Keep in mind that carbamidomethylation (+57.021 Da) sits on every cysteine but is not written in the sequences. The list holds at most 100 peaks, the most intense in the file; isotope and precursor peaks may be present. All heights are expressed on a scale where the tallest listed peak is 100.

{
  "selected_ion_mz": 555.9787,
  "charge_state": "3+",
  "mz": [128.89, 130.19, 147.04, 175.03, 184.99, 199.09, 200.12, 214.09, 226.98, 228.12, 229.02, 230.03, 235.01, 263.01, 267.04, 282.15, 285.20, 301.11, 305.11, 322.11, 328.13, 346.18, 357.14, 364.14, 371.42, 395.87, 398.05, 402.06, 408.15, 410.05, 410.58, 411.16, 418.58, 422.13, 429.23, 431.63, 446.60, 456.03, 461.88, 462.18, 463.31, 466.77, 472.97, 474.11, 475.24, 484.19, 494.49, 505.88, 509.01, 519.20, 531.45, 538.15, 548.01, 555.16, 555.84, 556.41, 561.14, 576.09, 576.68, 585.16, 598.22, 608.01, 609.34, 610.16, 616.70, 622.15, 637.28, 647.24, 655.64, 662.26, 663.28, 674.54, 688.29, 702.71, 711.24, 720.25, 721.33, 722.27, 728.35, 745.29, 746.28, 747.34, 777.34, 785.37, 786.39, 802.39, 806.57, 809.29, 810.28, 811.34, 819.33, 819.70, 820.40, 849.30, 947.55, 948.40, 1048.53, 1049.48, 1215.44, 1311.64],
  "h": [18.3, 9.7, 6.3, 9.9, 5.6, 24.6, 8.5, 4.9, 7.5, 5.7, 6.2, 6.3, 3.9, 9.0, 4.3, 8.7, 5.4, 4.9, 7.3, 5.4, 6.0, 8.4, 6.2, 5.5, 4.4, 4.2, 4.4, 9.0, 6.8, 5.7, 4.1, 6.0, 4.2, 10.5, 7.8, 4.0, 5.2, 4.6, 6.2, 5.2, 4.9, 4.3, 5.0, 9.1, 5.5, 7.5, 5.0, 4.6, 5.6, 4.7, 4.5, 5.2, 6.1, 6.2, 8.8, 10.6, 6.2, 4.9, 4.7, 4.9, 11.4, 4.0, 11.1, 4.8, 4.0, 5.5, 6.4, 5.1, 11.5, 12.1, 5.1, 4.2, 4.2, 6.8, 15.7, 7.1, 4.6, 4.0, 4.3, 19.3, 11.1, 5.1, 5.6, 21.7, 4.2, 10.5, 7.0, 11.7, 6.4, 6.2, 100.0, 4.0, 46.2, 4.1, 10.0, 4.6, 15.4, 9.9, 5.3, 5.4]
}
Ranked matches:
- IIEDFTKPLSLSFR, probability 0.99
Molecular formula: C78H124N18O22; Calculated monoisotopic mass: 1664.9138 Da; Precursor error: +0.3 ppm; Share of listed intensity explained: 31%; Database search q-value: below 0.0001; Organism: Trichodesmium erythraeum; Precursor neutral mass: 1664.914 Da; Stretches of unproven order: I1-E3, P8-L9, S10-S12
Annotated peaks:
175.03: y_1
322.11: y_2
609.34: y_5
819.33: y_7
947.55: y_8
474.11: y_8++
1048.53: y_9
598.22: y_10++
655.64: y_11++
802.39: y_7-NH3
711.24: y_12-H2O++
199.09: a_2
328.13: a_3
610.16: y_5 13C
948.40: y_8 13C
1049.48: y_9 13C

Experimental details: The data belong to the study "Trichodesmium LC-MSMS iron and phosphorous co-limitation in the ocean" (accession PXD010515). The sample is from Trichodesmium erythraeum IMS101. Cleavage enzyme: trypsin. Instrument of acquisition: Orbitrap Fusion. Expect fragment mass errors of up to 0.5 m/z.